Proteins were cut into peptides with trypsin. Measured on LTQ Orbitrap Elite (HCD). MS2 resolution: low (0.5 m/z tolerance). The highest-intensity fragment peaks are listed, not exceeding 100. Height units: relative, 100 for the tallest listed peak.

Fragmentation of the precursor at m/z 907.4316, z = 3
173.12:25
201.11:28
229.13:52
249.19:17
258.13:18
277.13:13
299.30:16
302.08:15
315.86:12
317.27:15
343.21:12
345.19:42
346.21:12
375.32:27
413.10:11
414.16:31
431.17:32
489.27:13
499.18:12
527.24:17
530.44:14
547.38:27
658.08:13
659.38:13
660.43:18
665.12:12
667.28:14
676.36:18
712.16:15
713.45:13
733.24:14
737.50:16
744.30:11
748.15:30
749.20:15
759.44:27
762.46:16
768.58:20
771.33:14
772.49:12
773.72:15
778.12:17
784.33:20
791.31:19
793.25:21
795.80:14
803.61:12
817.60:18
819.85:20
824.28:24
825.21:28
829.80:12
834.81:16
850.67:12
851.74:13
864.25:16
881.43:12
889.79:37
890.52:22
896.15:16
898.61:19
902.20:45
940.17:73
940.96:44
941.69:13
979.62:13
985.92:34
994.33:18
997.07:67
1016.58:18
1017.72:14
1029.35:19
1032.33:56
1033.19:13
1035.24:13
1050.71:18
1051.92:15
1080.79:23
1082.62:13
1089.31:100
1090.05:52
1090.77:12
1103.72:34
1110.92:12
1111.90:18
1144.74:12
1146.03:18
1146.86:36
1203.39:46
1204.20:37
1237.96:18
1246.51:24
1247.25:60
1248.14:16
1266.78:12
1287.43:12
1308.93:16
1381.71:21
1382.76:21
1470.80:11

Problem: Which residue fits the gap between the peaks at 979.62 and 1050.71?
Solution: The interval measures 71.09 and matches alanine (A), residue mass 71.04.

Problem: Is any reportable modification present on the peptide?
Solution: No, none.

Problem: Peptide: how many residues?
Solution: 26 residues in total.

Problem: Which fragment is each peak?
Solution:
y3 +PTK 345.19
y5 +SD 547.38
y9 979.62
y10 +A 1050.71
y15 2+ 795.80
y17 2+ +MG 889.79
y18 2+ +T 940.17
y20 2+ +AI 1032.33
y21 2+ +N 1089.31
y23 2+ +DI 1203.39
y24 2+ +S 1246.51
b2 +NN 229.13
b4 +SD 431.17
b4-NH3 414.16
b5-NH3 527.24
a2 201.11
y16 2+ or b8-H2O 824.28

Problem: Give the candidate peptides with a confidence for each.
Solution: NNSDINAITMGSLTTHAAFVDSDPTK - 0.99